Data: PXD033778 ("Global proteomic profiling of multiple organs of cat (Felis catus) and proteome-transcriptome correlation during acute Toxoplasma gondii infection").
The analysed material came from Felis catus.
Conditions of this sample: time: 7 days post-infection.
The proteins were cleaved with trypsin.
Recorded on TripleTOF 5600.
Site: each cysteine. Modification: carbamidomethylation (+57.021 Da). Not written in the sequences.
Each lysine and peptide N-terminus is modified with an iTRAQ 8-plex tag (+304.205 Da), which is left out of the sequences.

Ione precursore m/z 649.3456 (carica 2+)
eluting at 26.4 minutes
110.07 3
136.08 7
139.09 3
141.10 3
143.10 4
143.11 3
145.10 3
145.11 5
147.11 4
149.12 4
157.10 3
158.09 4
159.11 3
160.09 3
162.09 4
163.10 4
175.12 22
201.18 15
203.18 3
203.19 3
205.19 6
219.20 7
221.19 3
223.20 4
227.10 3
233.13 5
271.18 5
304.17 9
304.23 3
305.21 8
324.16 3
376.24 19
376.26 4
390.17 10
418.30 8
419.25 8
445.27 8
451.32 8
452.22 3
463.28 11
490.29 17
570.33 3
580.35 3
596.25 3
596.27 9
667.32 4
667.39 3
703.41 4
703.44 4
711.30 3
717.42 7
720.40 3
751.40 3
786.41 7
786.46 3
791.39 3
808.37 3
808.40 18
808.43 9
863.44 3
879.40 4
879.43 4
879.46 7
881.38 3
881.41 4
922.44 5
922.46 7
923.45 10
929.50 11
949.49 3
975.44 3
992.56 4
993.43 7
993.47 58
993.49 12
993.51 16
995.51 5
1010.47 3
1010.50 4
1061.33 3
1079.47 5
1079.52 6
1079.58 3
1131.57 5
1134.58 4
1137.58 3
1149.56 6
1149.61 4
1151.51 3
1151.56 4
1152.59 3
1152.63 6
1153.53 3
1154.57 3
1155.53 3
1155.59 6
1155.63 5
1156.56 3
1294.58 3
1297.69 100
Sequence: ANPYEMIR (very high)
Chemical formula: C50[13C]7H92N15[15N]O16S; Calculated monoisotopic mass: 1296.6803 Da; Precursor error: -2.8 ppm; Explained intensity: 43%; Protein: Cap-specific mRNA (nucleoside-2'-O-)-methyltransferase 1 (CMTR1, A0ABI7YKI2); Location: 225-232; Taxon: Felis catus; Precursor neutral mass: 1296.677 Da
Identified fragments: 136.08 (Imm-Y), 158.09 (y1-NH3), 175.12 (y1), 271.18 (y2-NH3), 305.21 (tag ion), 376.24 (b1), 390.17 (internal PYE), 419.25 (y3), 490.29 (b2), 570.33 (b3-NH3), 791.39 (y6-NH3), 808.40 (y6), 879.46 (b5), 922.44 (y7), 993.47 (b6-NH3), 1010.50 (b6), 1297.69 (prec)